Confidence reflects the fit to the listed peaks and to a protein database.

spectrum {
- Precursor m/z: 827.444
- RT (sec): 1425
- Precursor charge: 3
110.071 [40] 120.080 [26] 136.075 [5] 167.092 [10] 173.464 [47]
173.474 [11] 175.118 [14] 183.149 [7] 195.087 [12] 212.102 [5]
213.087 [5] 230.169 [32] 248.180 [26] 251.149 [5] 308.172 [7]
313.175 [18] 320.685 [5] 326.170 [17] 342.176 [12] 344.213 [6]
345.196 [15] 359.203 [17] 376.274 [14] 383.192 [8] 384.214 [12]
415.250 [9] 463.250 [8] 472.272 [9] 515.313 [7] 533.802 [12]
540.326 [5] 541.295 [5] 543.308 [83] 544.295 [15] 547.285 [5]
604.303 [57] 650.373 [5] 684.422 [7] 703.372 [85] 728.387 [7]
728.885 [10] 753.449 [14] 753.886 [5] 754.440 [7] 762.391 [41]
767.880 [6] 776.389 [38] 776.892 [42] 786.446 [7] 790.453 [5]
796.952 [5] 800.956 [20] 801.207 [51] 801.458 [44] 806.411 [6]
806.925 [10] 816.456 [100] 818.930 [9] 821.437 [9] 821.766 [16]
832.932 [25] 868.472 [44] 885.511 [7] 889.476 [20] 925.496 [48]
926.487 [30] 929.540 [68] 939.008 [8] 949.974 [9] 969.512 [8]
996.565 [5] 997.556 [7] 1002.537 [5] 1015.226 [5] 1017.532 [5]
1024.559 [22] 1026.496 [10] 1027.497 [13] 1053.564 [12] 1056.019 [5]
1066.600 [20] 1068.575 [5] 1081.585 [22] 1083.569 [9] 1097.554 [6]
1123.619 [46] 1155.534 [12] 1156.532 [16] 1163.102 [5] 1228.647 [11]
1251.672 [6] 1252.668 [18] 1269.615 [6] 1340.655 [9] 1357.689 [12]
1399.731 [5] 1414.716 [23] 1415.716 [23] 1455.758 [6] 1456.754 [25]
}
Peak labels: 110.071 (H immonium), 120.080 (F immonium), 167.092 (int GH-CO), 175.118 (y1), 195.087 (int GH), 230.169 (whole tag), 251.149 (int HL), 308.172 (int GHL), 326.170 (int PID), 342.176 (y3-NH3), 344.213 (b1), 359.203 (y3), 383.192 (int PIDG), 415.250 (b2), 472.272 (b3), 515.313 (a4), 533.802 (y10^2+), 543.308 (b4), 547.285 (y5), 604.303 (y6), 703.372 (y7), 728.885 (y14^2+), 753.449 (b6), 767.880 (b14-NH3^2+), 776.389 (b14^2+), 776.892 (b14^2+ isotope), 806.925 (y16^2+), 816.456 (y8), 821.437 (precursor-H2O^3+), 821.766 (precursor-NH3^3+), 832.932 (b15^2+), 868.472 (b7), 889.476 (b16^2+), 925.496 (b8), 929.540 (y9), 939.008 (b17^2+), 969.512 (y19^2+), 996.565 (a9), 1024.559 (b9), 1066.600 (y10), 1081.585 (b10), 1123.619 (y11), 1228.647 (b11), 1252.668 (y12), 1340.655 (b12-NH3), 1357.689 (b12), 1399.731 (y13), 1414.716 (b13), 1415.716 (b13 isotope), 1456.754 (y14)
Assignment: (tmt)-NAGAPIDGVGFQ(deam)GHLIVGSTPSR
Probability correct: 0.99
Other candidates: none in contention
Mods: a TMT 6/10/11-plex tag on the N-terminus and deamidation on Q12
Elemental formula: C106[13C]4H175N30[15N]O34
Calculated mass: 2479.3022 Da
Explained intensity: 66%
Bonds covered: 19 of 22
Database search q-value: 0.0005
Source protein: Beta-xylanase (CTHT_0050050, G0SBF1)
Position in protein: 214-236
Neutral mass: 2479.310 Da

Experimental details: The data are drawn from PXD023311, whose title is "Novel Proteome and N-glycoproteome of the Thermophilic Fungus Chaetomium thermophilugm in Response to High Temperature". Sample organism: Thermochaetoides thermophila. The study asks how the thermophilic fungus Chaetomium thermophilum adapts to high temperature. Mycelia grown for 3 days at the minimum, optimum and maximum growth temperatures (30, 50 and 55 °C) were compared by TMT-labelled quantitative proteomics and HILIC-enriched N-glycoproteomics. Mycelium ground in liquid nitrogen, phenol extraction, trypsin digestion, TMT-10plex labelling, high-pH reversed-phase fractionation; HILIC glycopeptide enrichment with PNGase F deglycosylation; nanoLC-MS/MS data-dependent acquisition on Orbitrap. Recorded for this sample: strain: CGMCC 3.17990; material: mycelium; medium: CCM medium; time: 3 days growth; temperature: 30, 50 and 55 °C mixed in one TMT set; fraction: 5. Protease for the digest: trypsin. The peptide ions were fragmented by HCD; the mass spectrometer was Q Exactive Plus.